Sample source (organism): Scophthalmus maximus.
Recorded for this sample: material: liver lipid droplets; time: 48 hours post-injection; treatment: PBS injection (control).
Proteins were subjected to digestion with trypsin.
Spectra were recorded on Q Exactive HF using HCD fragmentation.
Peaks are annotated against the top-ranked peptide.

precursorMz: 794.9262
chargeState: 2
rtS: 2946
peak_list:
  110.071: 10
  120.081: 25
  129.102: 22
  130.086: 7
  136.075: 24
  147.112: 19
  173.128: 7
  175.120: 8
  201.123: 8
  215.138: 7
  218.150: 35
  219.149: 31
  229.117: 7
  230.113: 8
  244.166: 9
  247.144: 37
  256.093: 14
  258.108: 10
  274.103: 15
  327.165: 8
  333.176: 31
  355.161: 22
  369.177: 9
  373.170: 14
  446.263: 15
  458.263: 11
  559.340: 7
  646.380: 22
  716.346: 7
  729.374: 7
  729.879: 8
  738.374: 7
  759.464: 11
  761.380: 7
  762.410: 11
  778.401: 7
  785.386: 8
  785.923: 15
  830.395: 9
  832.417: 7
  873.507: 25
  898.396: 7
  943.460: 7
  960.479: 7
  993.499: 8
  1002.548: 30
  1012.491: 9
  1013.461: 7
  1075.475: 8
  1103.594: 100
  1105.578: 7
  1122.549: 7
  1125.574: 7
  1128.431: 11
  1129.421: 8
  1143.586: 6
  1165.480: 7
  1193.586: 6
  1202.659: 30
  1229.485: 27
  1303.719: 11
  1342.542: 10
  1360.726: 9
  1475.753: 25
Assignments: y10 (1103.594), y2 (218.150), y3 (333.176), y9 (1002.548), y11 (1202.659), y8 (873.507), y14 (1475.753), y6 (646.380), y1-18 (129.102), y1 (147.112), p-18^2+ (785.923), int N[Deamidated]GT (274.103), y4 (446.263), int N[Deamidated]GT-18 (256.093), int N[Deamidated]GTV (373.170), y7 (759.464), y12 (1303.719), y13 (1360.726), b10-18 (1012.491), b8 (830.395), b4-18 (369.177), y14-17^2+ (729.879), a2 (201.123), b11-18 (1125.574), b10-17 (1013.461), b2 (229.117), y14^2+ (738.374), b9 (943.460), y14-18^2+ (729.374), y1-17 (130.086), b7 (716.346), y5 (559.340), b11 (1143.586)
Peptide: IN[Deamidated]GTVTENLSLIDAK (prob. 99%)
Modified residues: deamidation on N2 | Formula: C68H117N17O26 | Precursor error: +1.4 ppm | Backbone bonds with an ion: 14 of 14 | Residues the ladder does not order: none